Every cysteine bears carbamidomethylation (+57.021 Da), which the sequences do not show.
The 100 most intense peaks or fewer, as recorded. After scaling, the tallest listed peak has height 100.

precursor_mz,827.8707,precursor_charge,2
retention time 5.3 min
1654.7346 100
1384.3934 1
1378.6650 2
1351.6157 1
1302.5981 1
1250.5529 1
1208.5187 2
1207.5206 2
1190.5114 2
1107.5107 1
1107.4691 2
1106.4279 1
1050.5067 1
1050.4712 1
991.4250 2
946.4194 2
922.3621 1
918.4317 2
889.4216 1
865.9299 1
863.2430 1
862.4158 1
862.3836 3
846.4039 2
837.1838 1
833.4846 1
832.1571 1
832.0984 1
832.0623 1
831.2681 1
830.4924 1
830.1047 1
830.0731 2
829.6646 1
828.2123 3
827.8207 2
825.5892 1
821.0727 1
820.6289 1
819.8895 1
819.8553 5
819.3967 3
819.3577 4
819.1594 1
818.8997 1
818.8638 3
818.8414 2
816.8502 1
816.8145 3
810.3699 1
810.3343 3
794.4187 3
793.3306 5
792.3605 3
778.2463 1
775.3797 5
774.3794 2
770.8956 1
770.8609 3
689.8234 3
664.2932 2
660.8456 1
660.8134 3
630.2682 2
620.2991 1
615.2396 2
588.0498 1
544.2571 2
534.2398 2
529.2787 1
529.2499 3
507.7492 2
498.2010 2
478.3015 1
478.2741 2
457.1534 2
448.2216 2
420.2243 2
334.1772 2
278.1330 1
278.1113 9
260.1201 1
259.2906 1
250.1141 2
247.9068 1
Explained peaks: [(534.2398, "y4"), (862.4158, "y7 +EKA"), (1207.5206, "y10 +TDE"), (660.8134, "y11 2+ +L"), (770.8609, "y13 2+ +YG"), (278.1113, "b2 +NY"), (448.2216, "b4 +GL"), (664.2932, "b6 +TD"), (793.3306, "b7 +E"), (922.3621, "b8 +E"), (1050.4712, "b9 +K"), (1250.5529, "b11 +AE"), (1190.5114, "y10-NH3"), (1302.5981, "y11-H2O"), (250.1141, "a2"), (420.2243, "a4"), (818.8638, "precursor-H2O 2+"), (819.3577, "precursor-NH3 2+"), (1654.7346, "precursor"), (819.8553, "precursor-NH3 2+ M+1"), (1208.5187, "y10 M+1")]
Best match: NYGLTDEEKAEEEK
Assignment confidence: 0.99
Mods: none
Formula: C69H107N17O30
Calculated monoisotopic mass: 1653.7370 Da
Bond coverage: 10 of 13
From protein: Adenylate kinase 7 (Ak7, Q9D2H2)
Residues: 501-514
Species: Mus musculus
Precursor neutral mass: 1653.727 Da

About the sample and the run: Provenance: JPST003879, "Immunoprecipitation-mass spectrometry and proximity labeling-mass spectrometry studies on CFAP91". The sample was prepared from Mus musculus. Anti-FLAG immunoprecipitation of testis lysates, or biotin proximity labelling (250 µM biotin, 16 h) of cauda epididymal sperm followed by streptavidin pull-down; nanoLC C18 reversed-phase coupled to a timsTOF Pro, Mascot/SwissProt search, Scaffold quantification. Sample conditions: method: nanoLC-MS/MS, timsTOF Pro. Cleaved with trypsin.